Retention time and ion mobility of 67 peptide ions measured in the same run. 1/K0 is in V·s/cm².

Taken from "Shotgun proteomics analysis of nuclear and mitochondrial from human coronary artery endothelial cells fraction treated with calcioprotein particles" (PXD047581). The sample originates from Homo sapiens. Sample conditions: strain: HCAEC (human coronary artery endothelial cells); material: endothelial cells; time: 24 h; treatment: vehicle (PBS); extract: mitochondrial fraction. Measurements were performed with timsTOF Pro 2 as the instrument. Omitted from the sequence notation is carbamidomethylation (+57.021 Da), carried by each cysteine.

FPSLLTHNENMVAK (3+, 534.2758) RT 28.5 min; 1/K0 = 0.792
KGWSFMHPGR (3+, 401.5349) RT 16.3 min; 1/K0 = 0.708
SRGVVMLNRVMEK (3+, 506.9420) RT 18.5 min; 1/K0 = 0.817
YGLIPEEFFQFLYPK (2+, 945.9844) RT 54.3 min; 1/K0 = 1.150
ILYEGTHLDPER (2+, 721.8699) RT 20.3 min; 1/K0 = 1.003
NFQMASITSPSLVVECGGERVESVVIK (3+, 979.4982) RT 46.0 min; 1/K0 = 1.056
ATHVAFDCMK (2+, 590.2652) RT 14.0 min; 1/K0 = 0.886
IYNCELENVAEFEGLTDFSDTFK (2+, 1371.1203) RT 51.5 min; 1/K0 = 1.406
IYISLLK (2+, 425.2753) RT 34.7 min; 1/K0 = 0.794
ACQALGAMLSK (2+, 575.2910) RT 23.5 min; 1/K0 = 0.872
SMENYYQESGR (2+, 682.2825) RT 13.8 min; 1/K0 = 0.929
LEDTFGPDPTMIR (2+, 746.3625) RT 34.6 min; 1/K0 = 0.992
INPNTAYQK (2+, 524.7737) RT 9.9 min; 1/K0 = 0.824
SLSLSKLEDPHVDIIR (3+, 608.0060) RT 34.4 min; 1/K0 = 0.909
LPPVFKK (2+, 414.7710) RT 14.2 min; 1/K0 = 0.755
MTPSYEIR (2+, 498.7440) RT 16.8 min; 1/K0 = 0.831
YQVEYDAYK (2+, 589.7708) RT 18.3 min; 1/K0 = 0.879
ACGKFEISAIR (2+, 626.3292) RT 20.0 min; 1/K0 = 0.919
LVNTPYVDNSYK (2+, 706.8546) RT 21.4 min; 1/K0 = 0.971
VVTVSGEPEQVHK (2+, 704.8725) RT 11.8 min; 1/K0 = 0.958
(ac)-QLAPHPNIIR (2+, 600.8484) RT 27.0 min; 1/K0 = 0.933
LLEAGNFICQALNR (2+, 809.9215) RT 43.7 min; 1/K0 = 1.049
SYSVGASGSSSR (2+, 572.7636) RT 8.9 min; 1/K0 = 0.870
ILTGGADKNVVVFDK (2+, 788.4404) RT 25.2 min; 1/K0 = 1.073
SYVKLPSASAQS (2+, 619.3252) RT 20.0 min; 1/K0 = 0.901
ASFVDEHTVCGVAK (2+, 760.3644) RT 19.2 min; 1/K0 = 1.060
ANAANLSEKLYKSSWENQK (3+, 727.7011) RT 19.2 min; 1/K0 = 0.959
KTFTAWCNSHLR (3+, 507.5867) RT 14.8 min; 1/K0 = 0.786
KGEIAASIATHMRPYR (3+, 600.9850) RT 18.6 min; 1/K0 = 0.903
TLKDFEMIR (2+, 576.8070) RT 24.5 min; 1/K0 = 0.884
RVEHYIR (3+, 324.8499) RT 7.9 min; 1/K0 = 0.689
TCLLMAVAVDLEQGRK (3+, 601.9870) RT 26.3 min; 1/K0 = 0.889
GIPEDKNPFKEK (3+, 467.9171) RT 13.7 min; 1/K0 = 0.753
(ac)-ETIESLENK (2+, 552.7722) RT 18.6 min; 1/K0 = 0.849
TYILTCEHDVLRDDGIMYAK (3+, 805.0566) RT 34.7 min; 1/K0 = 0.963
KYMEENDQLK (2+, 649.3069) RT 10.0 min; 1/K0 = 0.934
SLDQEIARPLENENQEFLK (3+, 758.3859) RT 36.5 min; 1/K0 = 0.885
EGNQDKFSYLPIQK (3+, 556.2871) RT 26.2 min; 1/K0 = 0.839
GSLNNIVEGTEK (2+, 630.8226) RT 10.9 min; 1/K0 = 0.927
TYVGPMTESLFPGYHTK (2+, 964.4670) RT 36.0 min; 1/K0 = 1.126
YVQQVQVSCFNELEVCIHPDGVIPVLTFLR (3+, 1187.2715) RT 52.7 min; 1/K0 = 1.157
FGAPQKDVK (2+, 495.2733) RT 8.8 min; 1/K0 = 0.842
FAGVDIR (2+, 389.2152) RT 21.1 min; 1/K0 = 0.764
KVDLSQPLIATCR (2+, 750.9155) RT 25.2 min; 1/K0 = 1.016
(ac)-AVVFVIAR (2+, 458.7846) RT 32.1 min; 1/K0 = 0.807
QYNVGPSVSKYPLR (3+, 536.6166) RT 21.0 min; 1/K0 = 0.805
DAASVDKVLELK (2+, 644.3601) RT 29.2 min; 1/K0 = 0.958
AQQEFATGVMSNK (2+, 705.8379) RT 18.5 min; 1/K0 = 0.969
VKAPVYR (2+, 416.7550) RT 9.0 min; 1/K0 = 0.778
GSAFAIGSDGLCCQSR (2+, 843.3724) RT 27.5 min; 1/K0 = 1.048
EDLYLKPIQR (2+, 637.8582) RT 21.8 min; 1/K0 = 0.940
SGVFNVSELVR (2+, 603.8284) RT 38.5 min; 1/K0 = 0.894
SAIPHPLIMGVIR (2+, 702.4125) RT 36.1 min; 1/K0 = 0.997
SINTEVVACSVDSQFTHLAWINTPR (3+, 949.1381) RT 47.7 min; 1/K0 = 0.994
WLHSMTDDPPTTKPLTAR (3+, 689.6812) RT 22.9 min; 1/K0 = 0.872
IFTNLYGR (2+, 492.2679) RT 24.7 min; 1/K0 = 0.844
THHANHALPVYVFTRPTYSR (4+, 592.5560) RT 21.7 min; 1/K0 = 0.882
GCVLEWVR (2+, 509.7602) RT 31.6 min; 1/K0 = 0.825
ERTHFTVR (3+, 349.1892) RT 8.3 min; 1/K0 = 0.715
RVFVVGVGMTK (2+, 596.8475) RT 23.1 min; 1/K0 = 0.918
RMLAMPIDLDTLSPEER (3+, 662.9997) RT 43.7 min; 1/K0 = 0.851
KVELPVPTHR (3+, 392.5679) RT 15.1 min; 1/K0 = 0.736
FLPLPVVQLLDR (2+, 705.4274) RT 52.7 min; 1/K0 = 0.983
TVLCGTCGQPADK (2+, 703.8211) RT 12.1 min; 1/K0 = 0.954
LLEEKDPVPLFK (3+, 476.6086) RT 33.3 min; 1/K0 = 0.792
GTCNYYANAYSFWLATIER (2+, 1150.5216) RT 51.8 min; 1/K0 = 1.235
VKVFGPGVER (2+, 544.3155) RT 14.6 min; 1/K0 = 0.859